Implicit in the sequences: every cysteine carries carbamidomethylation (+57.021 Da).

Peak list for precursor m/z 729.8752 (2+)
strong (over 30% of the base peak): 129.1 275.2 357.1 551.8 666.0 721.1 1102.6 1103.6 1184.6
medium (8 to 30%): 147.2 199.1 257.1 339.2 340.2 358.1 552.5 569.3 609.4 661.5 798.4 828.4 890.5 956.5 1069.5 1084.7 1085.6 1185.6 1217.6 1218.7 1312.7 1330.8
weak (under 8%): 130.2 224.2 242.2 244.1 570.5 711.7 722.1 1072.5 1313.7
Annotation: y1 +K 147.2 | y2 +K 275.2 | y6 661.5 | y8 +ND 890.5 | y10 +PD 1102.6 | y10^2+ 551.8 | y11 +D 1217.6 | y11^2+ 609.4 | y12 +L 1330.8 | y12^2+ 666.0 | b2 +KL 242.2 | b3 +D 357.1 | b5 +PD 569.3 | b7 +ND 798.4 | b9 +GT 956.5 | b10 +L 1069.5 | b11 +D 1184.6 | b12 +K 1312.7 | y1-H2O 129.1 | y10-H2O 1084.7 | b2-H2O 224.2 | b3-H2O 339.2 | b3-NH3 340.2 | precursor-H2O^2+ 721.1 | b3 isotope 358.1 | y10 isotope 1103.6 | b11 isotope 1185.6 | y11 isotope 1218.7
ID: KLDPDNDGTLDKK [0.99]
Monoisotopic mass: 1457.7362 Da
Explained intensity: 89%
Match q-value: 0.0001
Order not fixed by the main ion series: P4-D5, N6-D7, G8-T9

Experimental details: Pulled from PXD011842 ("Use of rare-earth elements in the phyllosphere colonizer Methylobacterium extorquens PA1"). The analysed material came from Methylorubrum extorquens PA1. Proteins were cut into peptides with trypsin. Fragment spectra were generated by HCD and measured on Orbitrap Fusion. Fragment m/z values are accurate only to about 0.5.